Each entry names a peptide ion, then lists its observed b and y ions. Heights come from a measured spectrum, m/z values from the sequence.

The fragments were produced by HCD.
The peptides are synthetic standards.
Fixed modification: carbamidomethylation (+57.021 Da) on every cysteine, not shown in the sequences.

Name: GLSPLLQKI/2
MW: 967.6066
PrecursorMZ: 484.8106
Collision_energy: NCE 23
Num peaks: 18
132.10 57 y1
171.11 478 b2
258.14 427 b3
260.20 201 y2
307.72 24 y5++
356.24 761 y6++
388.26 96 y3
399.76 999 y7++
419.26 23 b8++
456.30 5 y8++
468.28 30 b5
501.34 145 y4
581.37 69 b6
614.42 90 y5
709.42 91 b7
711.48 918 y6
798.51 732 y7
837.52 36 b8

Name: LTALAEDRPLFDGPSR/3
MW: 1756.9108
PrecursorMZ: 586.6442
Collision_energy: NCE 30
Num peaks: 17
175.12 74 y1
215.14 202 b2
286.18 70 b3
399.26 14 b4
416.23 339 y4
444.73 13 y8++
522.78 119 y9++
531.25 25 y5
580.30 156 y10++
599.34 21 b6
644.82 235 y11++
678.32 19 y6
680.34 705 y12++
736.88 399 y13++
772.40 999 y14++
822.92 291 y15++
888.46 46 y8

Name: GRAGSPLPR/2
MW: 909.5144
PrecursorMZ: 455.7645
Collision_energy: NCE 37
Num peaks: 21
175.12 554 y1
214.13 260 b2
215.11 14 b5++
241.66 99 y4++
263.64 544 b6++
272.17 430 y2
285.17 59 b3
285.17 59 y5++
320.18 11 b7++
342.19 36 b4
368.71 8 b8++
385.26 55 y3
427.25 73 y8++
429.22 658 b5
482.31 652 y4
526.27 77 b6
569.34 194 y5
626.36 648 y6
639.36 863 b7
697.40 999 y7
736.41 85 b8

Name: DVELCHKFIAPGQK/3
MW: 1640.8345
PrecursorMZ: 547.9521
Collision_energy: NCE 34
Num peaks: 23
147.11 306 y1
215.10 520 b2
250.65 6 y5++
275.17 81 y2
332.19 157 y3
344.15 150 b3
429.25 999 y4
444.77 33 y8++
457.23 19 b4
500.28 330 y5
513.30 160 y9++
515.24 16 b8++
593.31 168 y10++
613.37 97 y6
649.86 160 y11++
714.38 322 y12++
754.32 10 b6
760.44 151 y7
763.91 8 y13++
882.41 16 b7
888.53 82 y8
1025.59 43 y9
1029.48 8 b8

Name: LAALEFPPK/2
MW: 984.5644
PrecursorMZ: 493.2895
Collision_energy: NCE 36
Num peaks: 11
147.11 109 y1
185.13 363 b2
244.17 192 y2
256.17 99 b3
341.22 999 y3
488.29 175 y4
617.33 74 y5
730.41 76 y6
801.45 196 y7
839.47 21 b8
872.49 120 y8